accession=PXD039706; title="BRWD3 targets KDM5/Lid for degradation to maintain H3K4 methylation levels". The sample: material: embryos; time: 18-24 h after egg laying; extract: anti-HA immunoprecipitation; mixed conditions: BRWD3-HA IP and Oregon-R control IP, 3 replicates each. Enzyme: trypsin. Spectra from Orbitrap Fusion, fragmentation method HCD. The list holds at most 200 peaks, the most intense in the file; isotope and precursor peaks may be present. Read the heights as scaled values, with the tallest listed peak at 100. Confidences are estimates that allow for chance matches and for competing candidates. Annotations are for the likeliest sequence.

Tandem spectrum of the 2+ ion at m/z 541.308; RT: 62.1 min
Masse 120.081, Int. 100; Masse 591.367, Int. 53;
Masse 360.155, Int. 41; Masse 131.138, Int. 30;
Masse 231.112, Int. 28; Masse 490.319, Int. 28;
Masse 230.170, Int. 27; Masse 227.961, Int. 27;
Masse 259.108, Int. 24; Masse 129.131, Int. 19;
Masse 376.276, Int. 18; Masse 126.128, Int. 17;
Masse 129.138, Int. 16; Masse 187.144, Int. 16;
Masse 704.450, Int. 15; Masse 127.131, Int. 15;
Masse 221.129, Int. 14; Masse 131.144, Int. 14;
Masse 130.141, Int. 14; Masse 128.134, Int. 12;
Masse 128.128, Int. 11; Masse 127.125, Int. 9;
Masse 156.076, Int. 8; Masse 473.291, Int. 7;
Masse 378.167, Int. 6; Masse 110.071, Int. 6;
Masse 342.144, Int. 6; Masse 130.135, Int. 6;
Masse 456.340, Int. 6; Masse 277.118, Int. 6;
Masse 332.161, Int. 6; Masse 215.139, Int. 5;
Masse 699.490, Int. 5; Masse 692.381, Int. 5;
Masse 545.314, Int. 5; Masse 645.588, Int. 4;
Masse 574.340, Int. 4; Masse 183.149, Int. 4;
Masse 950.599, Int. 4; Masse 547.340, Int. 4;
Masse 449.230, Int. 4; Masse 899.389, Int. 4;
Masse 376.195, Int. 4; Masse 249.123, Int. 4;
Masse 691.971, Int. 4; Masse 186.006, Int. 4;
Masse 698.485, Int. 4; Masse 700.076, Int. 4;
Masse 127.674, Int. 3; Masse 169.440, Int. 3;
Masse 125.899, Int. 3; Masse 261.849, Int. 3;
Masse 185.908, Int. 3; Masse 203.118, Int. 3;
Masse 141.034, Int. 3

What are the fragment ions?
120.08 is F immonium, 591.37 is y(3), 360.16 is b(3)-18, 131.14 is reporter, 490.32 is y(2), 230.17 is whole tag, 259.11 is b(2)-18, 129.13 is reporter, 376.28 is y(1), 126.13 is reporter, 129.14 is reporter, 187.14 is int TL-28, 704.45 is y(4), 127.13 is reporter, 131.14 is reporter, 130.14 is reporter, 128.13 is reporter, 128.13 is reporter, 127.13 is reporter, 473.29 is y(2)-17, 378.17 is b(3), 130.14 is reporter, 277.12 is b(2), 215.14 is int TL, 574.34 is y(3)-17, 249.12 is a(2)

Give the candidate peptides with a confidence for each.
{"[+42.0106]-SFTLTNK[+229.1629]": "secure, 99%"}